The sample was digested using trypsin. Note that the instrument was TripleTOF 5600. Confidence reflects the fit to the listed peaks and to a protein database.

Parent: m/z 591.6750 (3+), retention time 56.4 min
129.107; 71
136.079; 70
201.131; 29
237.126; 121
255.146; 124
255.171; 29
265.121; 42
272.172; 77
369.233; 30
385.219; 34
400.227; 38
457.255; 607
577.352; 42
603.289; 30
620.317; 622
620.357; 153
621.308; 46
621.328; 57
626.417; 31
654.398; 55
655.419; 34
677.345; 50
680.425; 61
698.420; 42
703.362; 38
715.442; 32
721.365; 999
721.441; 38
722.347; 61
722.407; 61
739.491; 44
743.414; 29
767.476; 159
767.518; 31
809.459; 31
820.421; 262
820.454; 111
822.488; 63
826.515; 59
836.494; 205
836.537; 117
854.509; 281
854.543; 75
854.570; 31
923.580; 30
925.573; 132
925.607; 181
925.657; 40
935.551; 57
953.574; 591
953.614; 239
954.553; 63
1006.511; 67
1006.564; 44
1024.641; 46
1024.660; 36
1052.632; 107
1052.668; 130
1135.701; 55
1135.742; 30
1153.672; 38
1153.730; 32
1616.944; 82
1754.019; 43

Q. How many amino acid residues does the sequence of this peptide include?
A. The peptide is 16 residues long.

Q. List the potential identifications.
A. GVLDRLLSVVTYGQPR
Match probability: 99%
Not ruled out: n/a

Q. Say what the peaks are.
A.
- y2, 272.172
- y3, 400.227
- y4, 457.255
- y5, 620.317
- y6, 721.365
- y7, 820.421
- y9, 1006.511
- y14, 1616.944
- b4, 385.219
- b6, 654.398
- b7, 767.476
- b8, 854.509
- b9, 953.574
- b10, 1052.632
- b11, 1153.672
- b11²⁺, 577.352
- y2-NH3, 255.146
- y5-NH3, 603.289
- y6-H2O, 703.362
- y13-H2O²⁺, 743.414
- b8-H2O, 836.494
- b9-H2O, 935.551
- b11-H2O, 1135.701
- a2, 129.107
- a7, 739.491
- a8, 826.515
- a9, 925.573
- a10, 1024.660
- int TY-CO, 237.126
- int TY, 265.121
- y5 iso1, 621.328

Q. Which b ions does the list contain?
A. b4, b6, b7, b8, b9, b10 and b11.

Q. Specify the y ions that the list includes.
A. y2, y3, y4, y5, y6, y7, y9 and y14.

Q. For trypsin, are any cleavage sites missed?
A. Missed sites: 1, after R5.

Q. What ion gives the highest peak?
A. The identity of the m/z 721.365 peak is y6: the last 6 residues (TYGQPR), charge 1+.